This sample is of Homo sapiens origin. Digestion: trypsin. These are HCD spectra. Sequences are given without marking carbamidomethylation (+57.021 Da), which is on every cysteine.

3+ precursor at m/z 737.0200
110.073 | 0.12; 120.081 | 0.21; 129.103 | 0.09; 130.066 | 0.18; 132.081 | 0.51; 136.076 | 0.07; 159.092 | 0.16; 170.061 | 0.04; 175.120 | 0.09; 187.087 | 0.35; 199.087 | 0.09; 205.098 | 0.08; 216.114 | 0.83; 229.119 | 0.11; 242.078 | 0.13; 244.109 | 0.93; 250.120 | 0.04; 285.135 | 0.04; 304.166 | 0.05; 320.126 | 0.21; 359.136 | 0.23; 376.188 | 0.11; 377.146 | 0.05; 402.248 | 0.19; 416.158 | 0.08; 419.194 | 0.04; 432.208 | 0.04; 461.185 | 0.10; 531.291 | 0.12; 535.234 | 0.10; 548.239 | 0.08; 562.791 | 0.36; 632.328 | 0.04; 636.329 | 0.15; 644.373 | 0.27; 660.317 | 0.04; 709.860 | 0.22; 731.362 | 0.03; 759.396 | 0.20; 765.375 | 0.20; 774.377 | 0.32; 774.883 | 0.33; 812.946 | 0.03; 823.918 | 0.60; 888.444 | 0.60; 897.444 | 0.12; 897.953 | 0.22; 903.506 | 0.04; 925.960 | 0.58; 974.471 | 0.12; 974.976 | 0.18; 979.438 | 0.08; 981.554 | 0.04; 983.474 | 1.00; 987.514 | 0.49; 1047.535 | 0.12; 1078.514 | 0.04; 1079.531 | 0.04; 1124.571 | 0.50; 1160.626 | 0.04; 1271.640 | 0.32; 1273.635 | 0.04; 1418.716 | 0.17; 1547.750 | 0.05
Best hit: GWDGFVEFFHVEDLEGGIR (99%)
Calculated monoisotopic mass: 2208.0276 Da
Mass error: +4.8 ppm
Explained intensity: 82%
Cleavages seen: 15 of 18
Taxon: Homo sapiens
Order not shown by the fragments: G1-W2, G16-I18
Annotated peaks: 983.474 y17++ | 244.109 b2 | 216.114 a2 | 888.444 y8 | 823.918 y14++ | 925.960 y16++ | 1124.571 y10 | 987.514 y9 | 562.791 y10++ | 774.883 y13++ iso1 | 1271.640 y11 | 774.377 y13++ | 644.373 y6 | 359.136 b3 | 709.860 y12++ | 897.953 y15++ iso1 | 120.081 imm. F | 320.126 int DGF | 759.396 y7 | 765.375 y13-H2O++ | 402.248 y4 | 974.976 y17-H2O++ iso1 | 1418.716 y12 | 159.092 imm. W | 636.329 y11++ | 897.444 y15++ | 110.073 imm. H | 531.291 y5 | 974.471 y17-H2O++ | 229.119 int VE | 376.188 int FVE | 175.120 y1 | 205.098 int GF | 416.158 b4 | 1547.750 y13 | 304.166 int GFV | 285.135 int FH | 419.194 int DGFV | 432.208 int FFH